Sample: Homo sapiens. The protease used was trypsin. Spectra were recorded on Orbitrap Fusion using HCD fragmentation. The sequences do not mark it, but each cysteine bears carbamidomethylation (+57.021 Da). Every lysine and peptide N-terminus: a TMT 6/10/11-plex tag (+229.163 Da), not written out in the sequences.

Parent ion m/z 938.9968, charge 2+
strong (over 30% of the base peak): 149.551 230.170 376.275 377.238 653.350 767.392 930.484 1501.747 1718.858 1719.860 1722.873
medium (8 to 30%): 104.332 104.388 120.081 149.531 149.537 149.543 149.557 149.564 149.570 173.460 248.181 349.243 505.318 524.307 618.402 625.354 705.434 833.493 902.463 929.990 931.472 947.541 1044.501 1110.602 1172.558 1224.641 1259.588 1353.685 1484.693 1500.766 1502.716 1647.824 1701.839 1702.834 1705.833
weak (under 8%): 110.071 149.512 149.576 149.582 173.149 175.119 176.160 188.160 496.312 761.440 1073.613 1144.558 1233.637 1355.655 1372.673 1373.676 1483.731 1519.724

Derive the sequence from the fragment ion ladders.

In neutral form, the 2+ precursor at m/z 938.9968 has a mass of 1875.979 Da.

Here is the y series, read from the C-terminus and starting from water plus a proton (19.018):
y1 376.275: +357.257 = K(+229.16)
y2 505.318: +129.043 = E
y3 618.402: +113.084 = L/I
y4 705.434: +87.032 = S
y5 833.493: +128.059 = Q
y6 947.541: +114.048 = N
y7 1110.602: +163.061 = Y
y8 1224.641: +114.039 = N
y9 1353.685: +129.044 = E
y10 1500.766: +147.081 = F
From: last y ion; to: whole peptide (MH+); difference: 376.22 = F with the terminal +229.16

Beginning at a proton (1.007), read the b ions from the N-terminus:
b1 377.238: +376.231 = F with the terminal +229.16
b2 524.307: +147.069 = F
b3 653.350: +129.043 = E
b4 767.392: +114.042 = N
b6 1044.501: +277.109 = possibly N + Y (order not shown)
b7 1172.558: +128.057 = Q
b8 1259.588: +87.030 = S
b9 1372.673: +113.085 = L/I
The last b ion falls 486.30 short of MH+ minus water, which corresponds to possibly E + K(+229.16) (order not shown)

The match is the peptide FFENYNQSLEK. Its calculated mass is 1875.977 Da. The ladders do not distinguish L from I.

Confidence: 0.99
What each peak is: 120.08 immonium F, 230.17 whole tag, 349.24 a1, 376.28 y1, 377.24 b1, 496.31 a2, 505.32 y2, 524.31 b2, 618.40 y3, 625.35 a3, 653.35 b3, 705.43 y4, 767.39 b4, 833.49 y5, 929.99 precursor-H2O^2+, 930.48 precursor-NH3^2+, 947.54 y6, 1044.50 b6, 1110.60 y7, 1144.56 a7, 1172.56 b7, 1224.64 y8, 1259.59 b8, 1353.69 y9, 1355.66 b9-NH3, 1372.67 b9, 1373.68 b9 isotope, 1484.69 b10-NH3, 1500.77 y10